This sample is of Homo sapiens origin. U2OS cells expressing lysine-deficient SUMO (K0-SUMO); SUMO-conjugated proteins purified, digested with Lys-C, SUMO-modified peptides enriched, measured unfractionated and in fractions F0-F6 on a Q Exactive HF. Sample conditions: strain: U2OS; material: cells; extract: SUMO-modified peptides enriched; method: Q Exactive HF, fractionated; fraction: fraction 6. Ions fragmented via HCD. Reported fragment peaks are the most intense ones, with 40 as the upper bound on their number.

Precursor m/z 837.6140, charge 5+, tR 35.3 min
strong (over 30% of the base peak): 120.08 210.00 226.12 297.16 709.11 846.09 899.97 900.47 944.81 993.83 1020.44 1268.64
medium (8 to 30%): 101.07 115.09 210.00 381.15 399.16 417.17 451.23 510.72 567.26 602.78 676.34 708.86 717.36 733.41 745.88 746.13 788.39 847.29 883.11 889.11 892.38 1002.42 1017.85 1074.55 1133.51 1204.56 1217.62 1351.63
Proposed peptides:
1) SSGGGAPSYGAAGLAFPAQPQQQQQPPHHLPQQMPVQHPR at M+1, high, 85%
2) SSGGGAPSYGAAGLAFPAQ[+0.9840]PQQQQQPPHHLPQQMPVQHPR, very low, 5%
The extra dalton could be deamidation or an isotope peak.
Modifications: none; Molecular formula: C183H276N58O54S; Theoretical neutral mass: 4182.0355 Da; Protein match: Transcription factor Jun (JUN, P05412); Position in protein: 182-221
Annotated peaks under the best match: 101.07 -> imm(Q), 120.08 -> imm(F), 226.12 -> internal QP, 297.16 -> internal PAQ, 399.16 -> b6-H2O, 417.17 -> b6, 451.23 -> internal QQPP, 733.41 -> y6, 846.09 -> y21+++, 892.38 -> b11, 899.97 -> y15++, 900.47 -> y15++ M+1, 944.81 -> y24+++, 993.83 -> y25+++, 1002.42 -> b13-H2O, 1020.44 -> b13, 1133.51 -> b14, 1204.56 -> b15, 1217.62 -> y10, 1268.64 -> y21++, 1351.63 -> b16